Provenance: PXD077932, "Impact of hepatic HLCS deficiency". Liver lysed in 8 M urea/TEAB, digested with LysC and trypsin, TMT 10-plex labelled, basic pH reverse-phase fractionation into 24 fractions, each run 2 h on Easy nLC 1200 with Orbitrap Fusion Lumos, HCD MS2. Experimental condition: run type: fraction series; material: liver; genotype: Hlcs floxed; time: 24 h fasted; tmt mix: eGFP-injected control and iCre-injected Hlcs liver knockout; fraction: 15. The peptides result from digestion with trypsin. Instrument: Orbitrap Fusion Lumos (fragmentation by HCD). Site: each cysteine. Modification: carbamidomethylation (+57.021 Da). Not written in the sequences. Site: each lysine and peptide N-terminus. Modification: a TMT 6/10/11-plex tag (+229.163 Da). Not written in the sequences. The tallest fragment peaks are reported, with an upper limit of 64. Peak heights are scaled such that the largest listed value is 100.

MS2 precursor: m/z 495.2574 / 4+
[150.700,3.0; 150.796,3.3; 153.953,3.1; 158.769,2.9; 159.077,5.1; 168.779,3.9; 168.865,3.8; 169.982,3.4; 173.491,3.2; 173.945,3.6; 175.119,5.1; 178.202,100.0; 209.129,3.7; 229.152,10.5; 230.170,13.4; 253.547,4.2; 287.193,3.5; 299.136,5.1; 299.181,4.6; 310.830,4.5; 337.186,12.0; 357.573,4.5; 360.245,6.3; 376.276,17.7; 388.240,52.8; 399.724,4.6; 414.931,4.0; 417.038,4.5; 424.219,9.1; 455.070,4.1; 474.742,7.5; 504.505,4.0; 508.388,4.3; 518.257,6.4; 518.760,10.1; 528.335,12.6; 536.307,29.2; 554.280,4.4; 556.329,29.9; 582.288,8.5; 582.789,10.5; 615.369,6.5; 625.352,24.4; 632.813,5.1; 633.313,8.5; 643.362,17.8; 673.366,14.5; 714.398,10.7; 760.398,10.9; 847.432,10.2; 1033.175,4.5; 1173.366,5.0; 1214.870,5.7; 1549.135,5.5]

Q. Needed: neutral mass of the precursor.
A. Mass (neutral) 1977.000 Da, computed as (m/z − 1.00728) × 4.

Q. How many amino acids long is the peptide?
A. Its length is 16 residues.

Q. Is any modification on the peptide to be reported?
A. No, none to report.

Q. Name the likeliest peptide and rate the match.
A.
- GTPASATGASTSSHCK (secure)

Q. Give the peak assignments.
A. y1 (376.276), y2 (536.307), y3 (673.366), y3++ (337.186), y4 (760.398), y5 (847.432), y5++ (424.219), y6++ (474.742), y7++ (518.257), y9++ (582.288), y10++ (632.813), b1 (287.193), b2 (388.240), b4 (556.329), b5 (643.362), b6 (714.398), b5-H2O (625.352), a2 (360.245), a4 (528.335), a5 (615.369), int. AS (159.077), cleaved tag (230.170), y9++ M+1 (582.789)

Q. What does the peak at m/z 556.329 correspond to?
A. The identity of the m/z 556.329 peak is b4: the first 4 residues (GTPA), charge 1+.